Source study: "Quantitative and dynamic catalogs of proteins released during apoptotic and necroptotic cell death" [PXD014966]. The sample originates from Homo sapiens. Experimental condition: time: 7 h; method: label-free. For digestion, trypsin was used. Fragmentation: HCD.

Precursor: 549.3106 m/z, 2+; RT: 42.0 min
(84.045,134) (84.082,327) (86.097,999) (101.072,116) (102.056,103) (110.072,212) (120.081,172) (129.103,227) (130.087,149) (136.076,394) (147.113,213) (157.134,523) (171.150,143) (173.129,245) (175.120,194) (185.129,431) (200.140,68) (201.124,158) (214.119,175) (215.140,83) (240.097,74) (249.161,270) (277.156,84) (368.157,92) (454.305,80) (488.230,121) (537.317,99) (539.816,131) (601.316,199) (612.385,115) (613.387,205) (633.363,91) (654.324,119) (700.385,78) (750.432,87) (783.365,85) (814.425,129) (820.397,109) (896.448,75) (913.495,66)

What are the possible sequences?
- AIVNVIGM[Oxidation]HK	secure

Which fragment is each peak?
{"y1": 147.113, "y4": 488.230, "y5": 601.316, "y6": 700.385, "y7": 814.425, "y8": 913.495, "b2": 185.129, "y1-H2O": 129.103, "y1-NH3": 130.087, "y5-CH4SO": 537.317, "y7-CH4SO": 750.432, "a2": 157.134, "internal-VN": 214.119, "immonium K-NH3": 84.082, "immonium L/I": 86.097, "immonium H": 110.072}

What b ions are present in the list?
b2.

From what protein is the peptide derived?
Splicing factor 3B subunit 1 (SF3B1, O75533), residues 999 to 1008.